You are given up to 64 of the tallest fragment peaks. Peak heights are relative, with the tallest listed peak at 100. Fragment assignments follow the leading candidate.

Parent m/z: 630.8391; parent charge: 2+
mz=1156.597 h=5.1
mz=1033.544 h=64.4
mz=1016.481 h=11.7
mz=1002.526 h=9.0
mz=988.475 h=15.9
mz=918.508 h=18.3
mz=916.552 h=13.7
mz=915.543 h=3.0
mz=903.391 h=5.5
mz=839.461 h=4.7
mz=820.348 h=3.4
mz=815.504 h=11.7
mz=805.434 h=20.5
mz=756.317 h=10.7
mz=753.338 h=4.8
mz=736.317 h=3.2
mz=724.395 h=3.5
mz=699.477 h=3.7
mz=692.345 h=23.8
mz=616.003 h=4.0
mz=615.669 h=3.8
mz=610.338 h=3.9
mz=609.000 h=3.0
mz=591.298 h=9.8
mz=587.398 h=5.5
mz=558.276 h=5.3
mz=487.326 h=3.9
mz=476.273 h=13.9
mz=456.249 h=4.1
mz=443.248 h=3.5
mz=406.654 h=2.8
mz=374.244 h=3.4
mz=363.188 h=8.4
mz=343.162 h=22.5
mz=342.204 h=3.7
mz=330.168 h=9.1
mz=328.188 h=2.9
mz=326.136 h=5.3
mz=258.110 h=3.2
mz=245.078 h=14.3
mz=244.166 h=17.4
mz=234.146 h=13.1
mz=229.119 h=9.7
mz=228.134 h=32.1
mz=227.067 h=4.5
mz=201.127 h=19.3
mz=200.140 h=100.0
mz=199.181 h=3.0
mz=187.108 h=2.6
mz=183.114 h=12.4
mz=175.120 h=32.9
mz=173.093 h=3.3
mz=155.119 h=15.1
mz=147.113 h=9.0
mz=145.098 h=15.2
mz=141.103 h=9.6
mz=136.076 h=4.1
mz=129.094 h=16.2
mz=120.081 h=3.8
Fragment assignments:
y1: 147.11
a2: 200.14
b2: 228.13
int(ID): 229.12
y2: 234.15
b3-NH3: 326.14
int(LTD): 330.17
int(IDL): 342.20
b3: 343.16
y3: 363.19
int(DLLT): 443.25
b4: 456.25
y4: 476.27
y5: 591.30
y6: 692.35
y7: 805.43
y8: 918.51
y9: 1033.54
Peptide: NIDLLTDLESK
Probability correct: 99%
Formula: C54H93N13O21; Theoretical neutral mass: 1259.6609 Da; Matched intensity: 53%; Backbone bonds with an ion: 9 of 10; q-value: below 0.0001; Source protein: Aldehyde dehydrogenase family protein (BruAb2_0954, Q576U8); Order not fixed by the main ion series: N1-I2

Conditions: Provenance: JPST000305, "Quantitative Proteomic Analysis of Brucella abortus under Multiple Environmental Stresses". The sample was taken from Brucella abortus. Sample conditions: strain: 104-M; material: cells. Proteolysis: trypsin. MS used: Q Exactive.